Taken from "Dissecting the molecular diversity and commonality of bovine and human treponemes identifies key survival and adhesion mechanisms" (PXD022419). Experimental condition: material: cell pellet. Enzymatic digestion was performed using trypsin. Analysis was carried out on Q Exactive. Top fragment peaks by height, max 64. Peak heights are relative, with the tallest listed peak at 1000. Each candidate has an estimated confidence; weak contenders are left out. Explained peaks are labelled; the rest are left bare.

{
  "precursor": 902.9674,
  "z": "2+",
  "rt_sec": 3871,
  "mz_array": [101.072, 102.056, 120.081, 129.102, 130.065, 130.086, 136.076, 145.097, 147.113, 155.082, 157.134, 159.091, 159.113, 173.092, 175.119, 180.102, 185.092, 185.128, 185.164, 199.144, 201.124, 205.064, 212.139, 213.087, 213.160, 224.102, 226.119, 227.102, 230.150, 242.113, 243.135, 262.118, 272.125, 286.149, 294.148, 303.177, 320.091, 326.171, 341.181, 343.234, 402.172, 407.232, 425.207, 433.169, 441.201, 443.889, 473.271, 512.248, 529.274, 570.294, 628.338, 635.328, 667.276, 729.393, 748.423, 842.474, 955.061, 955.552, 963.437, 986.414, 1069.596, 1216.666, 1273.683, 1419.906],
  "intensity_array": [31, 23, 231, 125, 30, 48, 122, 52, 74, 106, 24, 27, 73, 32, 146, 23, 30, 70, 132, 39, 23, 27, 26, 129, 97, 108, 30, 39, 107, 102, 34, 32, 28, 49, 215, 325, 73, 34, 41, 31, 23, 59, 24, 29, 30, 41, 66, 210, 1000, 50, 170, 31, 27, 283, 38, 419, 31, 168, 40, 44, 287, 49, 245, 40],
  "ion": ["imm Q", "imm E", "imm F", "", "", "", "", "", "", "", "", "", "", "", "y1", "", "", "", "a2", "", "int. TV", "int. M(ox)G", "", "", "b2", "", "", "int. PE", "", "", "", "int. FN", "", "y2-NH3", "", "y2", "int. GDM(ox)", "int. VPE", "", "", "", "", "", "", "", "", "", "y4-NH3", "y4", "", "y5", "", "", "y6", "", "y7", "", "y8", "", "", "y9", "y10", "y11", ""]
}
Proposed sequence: VLGDM(ox)GFNILTVPEQR (0.95)
Molecular formula: C79H129N21O25S | Matched intensity: 64% | Measured neutral mass: 1803.920 Da | Order taken from the database: V1-L2, G3-M5, P13-E14